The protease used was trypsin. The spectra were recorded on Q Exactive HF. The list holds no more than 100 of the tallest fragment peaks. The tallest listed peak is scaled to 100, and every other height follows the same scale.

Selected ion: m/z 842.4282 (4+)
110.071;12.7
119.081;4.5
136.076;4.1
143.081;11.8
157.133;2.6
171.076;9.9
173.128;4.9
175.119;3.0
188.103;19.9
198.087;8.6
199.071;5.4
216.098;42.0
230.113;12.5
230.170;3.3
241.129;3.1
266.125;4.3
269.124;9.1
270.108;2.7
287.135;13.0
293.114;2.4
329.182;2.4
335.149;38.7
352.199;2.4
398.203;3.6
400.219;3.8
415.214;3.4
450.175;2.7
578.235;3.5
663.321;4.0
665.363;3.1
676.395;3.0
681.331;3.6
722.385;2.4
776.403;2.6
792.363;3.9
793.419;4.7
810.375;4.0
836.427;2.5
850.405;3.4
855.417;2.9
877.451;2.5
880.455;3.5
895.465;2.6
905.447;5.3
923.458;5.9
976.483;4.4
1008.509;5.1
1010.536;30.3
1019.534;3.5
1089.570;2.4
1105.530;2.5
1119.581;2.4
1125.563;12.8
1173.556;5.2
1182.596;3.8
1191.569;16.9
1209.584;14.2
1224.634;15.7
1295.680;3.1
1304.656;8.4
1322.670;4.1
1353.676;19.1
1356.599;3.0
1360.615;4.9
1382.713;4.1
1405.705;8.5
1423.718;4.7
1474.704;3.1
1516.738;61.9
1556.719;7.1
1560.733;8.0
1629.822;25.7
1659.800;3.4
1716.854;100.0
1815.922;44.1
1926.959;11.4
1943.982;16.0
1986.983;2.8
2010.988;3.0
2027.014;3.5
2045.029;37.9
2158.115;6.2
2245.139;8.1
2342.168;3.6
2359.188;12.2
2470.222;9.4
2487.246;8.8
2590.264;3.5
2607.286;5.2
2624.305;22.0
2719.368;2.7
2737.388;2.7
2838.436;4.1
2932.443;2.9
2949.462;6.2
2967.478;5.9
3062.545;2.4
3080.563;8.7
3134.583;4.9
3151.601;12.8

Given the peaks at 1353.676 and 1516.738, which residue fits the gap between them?
Peak-to-peak difference 163.062; matches tyrosine (Y), residue mass 163.063.

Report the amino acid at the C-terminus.
Arginine, i.e. R.

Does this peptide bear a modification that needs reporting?
Yes, specifically a TMTpro tag on K22 and carbamidomethylation on C25.

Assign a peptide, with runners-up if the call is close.
1. NTALETLHQNSITQVSIYEVDK[TMTpro]QDC[Carbamidomethyl]R [99%]

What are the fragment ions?
110.07 -> immonium H; 136.08 -> immonium Y; 175.12 -> y1; 188.10 -> a2; 198.09 -> b2-18; 199.07 -> b2-17; 216.10 -> b2; 230.11 -> internal TQ; 266.13 -> internal HQ; 269.12 -> b3-18; 270.11 -> b3-17; 287.14 -> b3; 293.11 -> internal YE; 329.18 -> internal TQV; 335.15 -> y2; 352.20 -> internal TLH; 400.22 -> b4; 450.18 -> y3; 578.24 -> y4; 676.40 -> internal DK[TMTpro]Q; 836.43 -> internal K[TMTpro]QDC[Carbamidomethyl]; 880.46 -> b8; 1008.51 -> b9; 1010.54 -> y5; 1105.53 -> b10-17; 1125.56 -> y6; 1191.57 -> b11-18; 1209.58 -> b11; 1224.63 -> y7; 1304.66 -> b12-18; 1322.67 -> b12; 1353.68 -> y8; 1405.71 -> b13-18; 1423.72 -> b13; 1516.74 -> y9; 1629.82 -> y10; 1716.85 -> y11; 1815.92 -> y12; 1926.96 -> y13-17; 1943.98 -> y13; 2027.01 -> y14-18; 2045.03 -> y14; 2158.12 -> y15; 2245.14 -> y16; 2342.17 -> y17-17; 2359.19 -> y17; 2470.22 -> y18-17; 2487.25 -> y18; 2607.29 -> y19-17; 2624.31 -> y19; 2719.37 -> y20-18; 2737.39 -> y20; 2838.44 -> y21; 2949.46 -> y22-18; 2967.48 -> y22; 3062.55 -> y23-18; 3080.56 -> y23; 3134.58 -> y24-17; 3151.60 -> y24

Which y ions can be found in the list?
y1, y2, y3, y4, y5, y6, y7, y8, y9, y10, y11, y12, y13, y14, y15, y16, y17, y18, y19, y20, y21, y22, y23 and y24.

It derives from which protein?
Actin-related protein 2/3 complex subunit 1A (Arpc1a, Q99PD4), residues 316 to 341.

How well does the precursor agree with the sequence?
Theoretical m/z 842.4284; mass error -0.3 ppm.